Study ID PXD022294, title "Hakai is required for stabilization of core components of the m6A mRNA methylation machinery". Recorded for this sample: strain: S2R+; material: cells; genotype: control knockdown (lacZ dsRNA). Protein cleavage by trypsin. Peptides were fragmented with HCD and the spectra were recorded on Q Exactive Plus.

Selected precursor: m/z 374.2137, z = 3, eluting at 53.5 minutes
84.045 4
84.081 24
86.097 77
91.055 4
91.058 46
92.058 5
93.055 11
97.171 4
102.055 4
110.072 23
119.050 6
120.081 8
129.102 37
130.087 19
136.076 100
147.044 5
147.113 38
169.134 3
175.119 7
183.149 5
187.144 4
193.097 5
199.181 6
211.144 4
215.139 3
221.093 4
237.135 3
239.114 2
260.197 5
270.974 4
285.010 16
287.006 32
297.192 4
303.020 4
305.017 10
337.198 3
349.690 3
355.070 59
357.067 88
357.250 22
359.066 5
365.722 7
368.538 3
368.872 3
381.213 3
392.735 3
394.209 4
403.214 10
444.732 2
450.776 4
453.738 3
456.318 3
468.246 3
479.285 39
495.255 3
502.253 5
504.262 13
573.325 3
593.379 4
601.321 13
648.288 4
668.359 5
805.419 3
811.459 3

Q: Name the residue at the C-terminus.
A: K, lysine.

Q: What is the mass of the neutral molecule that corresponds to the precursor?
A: 1119.619 Da, calculated as (m/z − 1.00728) × 3.

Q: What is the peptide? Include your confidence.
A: YGGLHHVPLK (99%)

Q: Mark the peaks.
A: 147.113 is y1 | 260.197 is y2 | 357.250 is y3 | 456.318 is y4 | 593.379 is y5 | 297.192 is y5(2+) | 365.722 is y6(2+) | 450.776 is y8(2+) | 479.285 is y9(2+) | 221.093 is b2 | 129.102 is y1-H2O | 130.087 is y1-NH3 | 193.097 is a2 | 368.538 is parent-NH3(3+) | 183.149 is PL-CO internal | 211.144 is PL internal | 237.135 is HV internal | 84.081 is imm(K-NH3) | 86.097 is imm(L/I) | 110.072 is imm(H) | 136.076 is imm(Y) | 368.872 is parent-NH3(3+)+i
Likely interfering peptide: LTTHSLSYAK/3 at m/z 374.20, with 215.139 is b2 | 381.213 is y3 | 468.246 is y4 | 668.359 is y6 | 805.419 is y7